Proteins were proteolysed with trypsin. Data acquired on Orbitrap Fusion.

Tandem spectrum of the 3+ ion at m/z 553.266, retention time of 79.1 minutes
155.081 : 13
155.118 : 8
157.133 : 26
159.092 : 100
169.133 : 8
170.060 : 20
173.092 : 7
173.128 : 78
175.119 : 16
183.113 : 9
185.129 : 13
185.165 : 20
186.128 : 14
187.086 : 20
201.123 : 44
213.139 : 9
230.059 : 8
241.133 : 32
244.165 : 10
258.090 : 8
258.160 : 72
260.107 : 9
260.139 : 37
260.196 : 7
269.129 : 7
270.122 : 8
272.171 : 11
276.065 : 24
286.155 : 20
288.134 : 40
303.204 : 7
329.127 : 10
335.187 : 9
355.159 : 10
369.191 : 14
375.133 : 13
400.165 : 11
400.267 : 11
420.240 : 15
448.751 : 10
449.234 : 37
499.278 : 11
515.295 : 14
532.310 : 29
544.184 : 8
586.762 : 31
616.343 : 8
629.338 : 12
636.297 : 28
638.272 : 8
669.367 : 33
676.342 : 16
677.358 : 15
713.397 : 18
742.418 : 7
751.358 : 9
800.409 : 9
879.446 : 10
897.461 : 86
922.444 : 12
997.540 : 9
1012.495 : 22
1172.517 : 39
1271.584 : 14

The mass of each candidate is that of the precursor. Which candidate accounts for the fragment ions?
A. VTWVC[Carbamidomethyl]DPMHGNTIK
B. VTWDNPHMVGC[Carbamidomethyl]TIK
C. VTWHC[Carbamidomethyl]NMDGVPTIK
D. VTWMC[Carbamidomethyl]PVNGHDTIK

VTWVC[Carbamidomethyl]DPMHGNTIK, labeled A.

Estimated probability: 99%
Explained peaks:
- 159.092: immonium W
- 173.128: a2
- 183.113: b2-H2O
- 201.123: b2
- 258.160: int(WV-CO)
- 260.107: int(VC[Carbamidomethyl])
- 260.139: int(TW-CO)
- 260.196: y2
- 270.122: int(TW-H2O)
- 276.065: int(C[Carbamidomethyl]D)
- 286.155: int(WV)
- 288.134: int(TW)
- 335.187: y6^2+
- 369.191: b3-H2O
- 375.133: int(VC[Carbamidomethyl]D)
- 449.234: y8^2+
- 532.310: y5
- 586.762: y10^2+
- 636.297: y11^2+
- 638.272: int(PMHGNT)
- 669.367: y6
- 800.409: y7
- 879.446: y8-H2O
- 897.461: y8
- 1012.495: y9
- 1172.517: y10
- 1271.584: y11